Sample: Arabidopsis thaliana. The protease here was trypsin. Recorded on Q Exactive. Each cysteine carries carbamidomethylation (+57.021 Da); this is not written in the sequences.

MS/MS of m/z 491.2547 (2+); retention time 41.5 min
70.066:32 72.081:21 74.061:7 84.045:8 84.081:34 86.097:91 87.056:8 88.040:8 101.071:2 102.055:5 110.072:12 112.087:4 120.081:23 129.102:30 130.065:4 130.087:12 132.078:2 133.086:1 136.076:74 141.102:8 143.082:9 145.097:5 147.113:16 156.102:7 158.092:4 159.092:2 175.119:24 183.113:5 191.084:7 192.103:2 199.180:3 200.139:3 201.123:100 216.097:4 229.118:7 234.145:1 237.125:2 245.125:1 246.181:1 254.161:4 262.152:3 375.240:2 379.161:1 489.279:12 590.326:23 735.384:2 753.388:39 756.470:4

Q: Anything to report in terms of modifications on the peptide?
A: No, none.

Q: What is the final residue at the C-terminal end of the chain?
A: Arginine (R)

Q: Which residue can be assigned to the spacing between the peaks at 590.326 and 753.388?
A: The residue matching the gap of 163.062 is tyrosine (Y), residue mass 163.063.

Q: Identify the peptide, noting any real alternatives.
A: DIYTNISR
Estimated confidence: 0.99

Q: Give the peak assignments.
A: 175.119 [y1], 262.152 [y2], 489.279 [y4], 590.326 [y5], 753.388 [y6], 229.118 [b2], 158.092 [y1-NH3], 245.125 [y2-NH3], 735.384 [y6-H2O], 88.040 [a1], 201.123 [a2], 216.097 [int(TN)], 379.161 [int(YTN)], 74.061 [imm. T], 86.097 [imm. L/I], 87.056 [imm. N], 112.087 [imm. R-NH3], 136.076 [imm. Y]

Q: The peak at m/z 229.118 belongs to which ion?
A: You are looking at b2 at m/z 229.118, which corresponds to the first 2 residues (DI), charge 1+.

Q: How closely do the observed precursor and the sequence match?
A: The calculated m/z is 491.2536, so the error is +2.2 ppm.

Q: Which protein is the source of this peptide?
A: Ras-related protein RABA5d (RABA5D, Q9SIP0), residues 172 to 179 (shared; other genes: 1).